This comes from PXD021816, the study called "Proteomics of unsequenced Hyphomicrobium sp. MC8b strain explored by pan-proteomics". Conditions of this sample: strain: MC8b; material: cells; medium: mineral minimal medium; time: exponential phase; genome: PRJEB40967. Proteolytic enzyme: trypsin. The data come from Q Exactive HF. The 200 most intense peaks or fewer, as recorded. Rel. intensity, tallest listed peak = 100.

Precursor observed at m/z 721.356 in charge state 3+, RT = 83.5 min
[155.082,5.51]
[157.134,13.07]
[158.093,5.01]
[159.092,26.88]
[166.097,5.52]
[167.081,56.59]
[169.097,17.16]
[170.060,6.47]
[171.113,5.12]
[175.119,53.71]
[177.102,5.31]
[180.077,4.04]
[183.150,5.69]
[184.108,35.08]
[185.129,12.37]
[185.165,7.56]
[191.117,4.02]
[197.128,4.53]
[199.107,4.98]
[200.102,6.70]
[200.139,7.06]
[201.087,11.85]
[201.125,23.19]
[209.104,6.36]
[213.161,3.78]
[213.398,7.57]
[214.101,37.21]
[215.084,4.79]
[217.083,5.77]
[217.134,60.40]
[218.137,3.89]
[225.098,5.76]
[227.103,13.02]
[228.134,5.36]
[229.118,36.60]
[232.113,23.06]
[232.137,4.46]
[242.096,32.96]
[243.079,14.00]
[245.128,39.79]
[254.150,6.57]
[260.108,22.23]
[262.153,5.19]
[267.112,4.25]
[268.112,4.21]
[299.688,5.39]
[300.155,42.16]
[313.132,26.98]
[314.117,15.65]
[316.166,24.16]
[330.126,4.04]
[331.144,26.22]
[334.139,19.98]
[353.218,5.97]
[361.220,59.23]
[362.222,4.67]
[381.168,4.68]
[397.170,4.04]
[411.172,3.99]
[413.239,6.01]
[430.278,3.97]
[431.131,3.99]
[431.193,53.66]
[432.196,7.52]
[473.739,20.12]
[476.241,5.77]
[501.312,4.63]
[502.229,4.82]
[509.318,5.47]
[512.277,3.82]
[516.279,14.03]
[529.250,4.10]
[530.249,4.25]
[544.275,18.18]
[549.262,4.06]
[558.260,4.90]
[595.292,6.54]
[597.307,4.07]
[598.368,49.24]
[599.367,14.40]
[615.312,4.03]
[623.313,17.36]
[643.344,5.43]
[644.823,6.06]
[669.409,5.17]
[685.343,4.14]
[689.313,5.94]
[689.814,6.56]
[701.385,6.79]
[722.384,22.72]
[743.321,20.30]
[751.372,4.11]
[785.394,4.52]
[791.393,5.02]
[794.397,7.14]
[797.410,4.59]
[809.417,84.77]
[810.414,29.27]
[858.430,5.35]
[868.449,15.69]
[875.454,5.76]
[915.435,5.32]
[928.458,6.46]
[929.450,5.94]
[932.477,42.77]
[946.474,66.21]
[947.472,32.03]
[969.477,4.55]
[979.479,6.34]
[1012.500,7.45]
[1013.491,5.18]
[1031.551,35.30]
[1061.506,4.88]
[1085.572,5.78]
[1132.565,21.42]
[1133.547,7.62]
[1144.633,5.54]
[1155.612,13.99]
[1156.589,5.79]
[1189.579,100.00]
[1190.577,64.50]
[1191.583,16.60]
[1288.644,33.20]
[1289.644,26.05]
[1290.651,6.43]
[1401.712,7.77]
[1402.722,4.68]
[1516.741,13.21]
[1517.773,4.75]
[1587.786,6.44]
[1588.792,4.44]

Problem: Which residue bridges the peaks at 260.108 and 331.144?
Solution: A gap of 71.036 fits alanine (A), residue mass 71.037.

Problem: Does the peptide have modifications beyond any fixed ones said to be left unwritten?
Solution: No.

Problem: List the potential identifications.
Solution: {"QMAPFADLVGWHSVFDVSR": 0.99}

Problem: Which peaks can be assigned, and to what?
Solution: 158.09 (y1-NH3) | 159.09 (imm(W)) | 169.10 (int AP) | 175.12 (y1) | 185.17 (int LV-CO) | 201.13 (int DL-CO) | 213.16 (int LV) | 225.10 (int HS) | 229.12 (int DL) | 232.11 (a2) | 242.10 (b2-H2O) | 243.08 (b2-NH3) | 245.13 (y2-NH3) | 260.11 (b2) | 262.15 (y2) | 300.16 (int ADL) | 313.13 (b3-H2O) | 314.12 (b3-NH3) | 316.17 (int APF) | 331.14 (b3) | 334.14 (int FAD) | 361.22 (y3) | 362.22 (y3 13C) | 381.17 (int GWH) | 411.17 (b4-NH3) | 431.19 (int PFAD) | 432.20 (int PFAD 13C) | 473.74 (y8++) | 476.24 (y4) | 544.28 (int PFADL) | 558.26 (y9-NH3++) | 595.29 (y10++) | 623.31 (y5) | 643.34 (int PFADLV) | 644.82 (y11++) | 743.32 (b7-H2O) | 785.39 (y14-H2O++) | 791.39 (y7-H2O) | 794.40 (y14++) | 809.42 (y7) | 810.41 (y7 13C) | 928.46 (y8-H2O) | 929.45 (y8-NH3) | 946.47 (y8) | 947.47 (y8 13C) | 1012.50 (b10-H2O) | 1013.49 (b10-NH3) | 1132.57 (y9) | 1189.58 (y10) | 1190.58 (y10 13C) | 1191.58 (y10 13C2) | 1288.64 (y11) | 1289.64 (y11 13C) | 1290.65 (y11 13C2) | 1401.71 (y12) | 1402.72 (y12 13C) | 1516.74 (y13) | 1587.79 (y14) | 1588.79 (y14 13C)

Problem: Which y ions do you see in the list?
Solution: y1, y2, y3, y4, y5, y7, y8, y9, y10, y11, y12, y13 and y14.

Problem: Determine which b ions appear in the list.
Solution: b2 and b3.

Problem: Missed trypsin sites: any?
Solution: None.